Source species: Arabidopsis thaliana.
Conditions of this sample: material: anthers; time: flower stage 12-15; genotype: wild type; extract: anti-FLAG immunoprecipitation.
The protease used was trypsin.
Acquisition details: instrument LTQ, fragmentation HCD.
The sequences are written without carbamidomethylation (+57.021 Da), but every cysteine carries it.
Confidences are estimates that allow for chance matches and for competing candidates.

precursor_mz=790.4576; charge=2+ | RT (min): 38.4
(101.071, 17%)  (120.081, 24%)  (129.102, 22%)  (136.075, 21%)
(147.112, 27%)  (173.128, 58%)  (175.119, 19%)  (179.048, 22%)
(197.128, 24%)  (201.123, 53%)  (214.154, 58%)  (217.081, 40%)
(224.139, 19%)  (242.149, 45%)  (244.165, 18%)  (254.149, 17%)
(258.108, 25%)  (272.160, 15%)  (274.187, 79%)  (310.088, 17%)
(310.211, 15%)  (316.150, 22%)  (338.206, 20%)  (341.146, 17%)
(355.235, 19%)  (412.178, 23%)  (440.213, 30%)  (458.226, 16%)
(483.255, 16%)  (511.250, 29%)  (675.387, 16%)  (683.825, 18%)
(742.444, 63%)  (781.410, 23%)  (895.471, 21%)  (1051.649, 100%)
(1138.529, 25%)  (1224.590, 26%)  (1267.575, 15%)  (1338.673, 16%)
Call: TVADAAPIVPVSAQLK - 0.90
Modified residues: none | Formula: C71H122N18O22 | Monoisotopic mass: 1578.8981 Da | Mass error: +1.6 ppm | Intensity explained: 45% | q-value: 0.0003 | Measured neutral mass: 1578.901 Da
Assigned peaks: 101.071: Imm-Q | 129.102: y1-H2O | 147.112: y1 | 173.128: a2 | 201.123: b2 | 244.165: a3 | 254.149: b3-H2O | 258.108: int(ADA) | 272.160: b3 | 310.211: int(PIV) | 440.213: b5-H2O | 458.226: b5 | 483.255: int(PVSAQ) | 511.250: b6-H2O | 742.444: y7 | 1051.649: y10